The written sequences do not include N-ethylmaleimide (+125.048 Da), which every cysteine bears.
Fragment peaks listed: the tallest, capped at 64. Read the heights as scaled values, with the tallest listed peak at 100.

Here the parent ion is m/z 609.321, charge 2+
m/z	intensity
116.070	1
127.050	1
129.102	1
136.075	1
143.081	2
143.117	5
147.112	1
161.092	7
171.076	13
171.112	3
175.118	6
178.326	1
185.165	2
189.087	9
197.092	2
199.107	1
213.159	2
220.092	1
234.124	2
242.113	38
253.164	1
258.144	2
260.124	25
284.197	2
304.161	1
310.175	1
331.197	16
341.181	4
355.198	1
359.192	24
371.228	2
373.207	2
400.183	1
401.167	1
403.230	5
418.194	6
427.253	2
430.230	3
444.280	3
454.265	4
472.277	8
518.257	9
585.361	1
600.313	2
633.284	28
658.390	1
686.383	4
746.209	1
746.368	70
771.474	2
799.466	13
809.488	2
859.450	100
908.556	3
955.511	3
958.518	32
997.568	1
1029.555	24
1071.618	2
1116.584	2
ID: TSAVILDDVER, very strong
Mods: none | Calculated monoisotopic mass: 1216.6299 Da | Intensity explained: 88% | Residues the ladder does not order: none
Identified fragments: 175.118 [y1], 304.161 [y2], 403.230 [y3], 518.257 [y4], 633.284 [y5], 746.368 [y6], 859.450 [y7], 430.230 [y7++], 958.518 [y8], 1029.555 [y9], 1116.584 [y10], 189.087 [b2], 260.124 [b3], 359.192 [b4], 472.277 [b5], 585.361 [b6], 171.076 [b2-H2O], 242.113 [b3-H2O], 341.181 [b4-H2O], 454.265 [b5-H2O], 161.092 [a2], 331.197 [a4], 444.280 [a5], 600.313 [prec-H2O++], 143.117 [internal-AV-CO], 171.112 [internal-AV], 185.165 [internal-VI-CO], 213.159 [internal-VI], 258.144 [internal-SAV], 284.197 [internal-AVI], 371.228 [internal-SAVI]

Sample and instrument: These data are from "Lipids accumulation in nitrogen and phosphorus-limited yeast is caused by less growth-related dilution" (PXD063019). Organisms in this study: Yarrowia lipolytica and Rhodotorula toruloides. Sample conditions: strain: IFO0880; material: cells; method: label-free data-dependent acquisition, Orbitrap Fusion Lumos. The protein sample was treated with trypsin for digestion. Acquired with HCD fragmentation.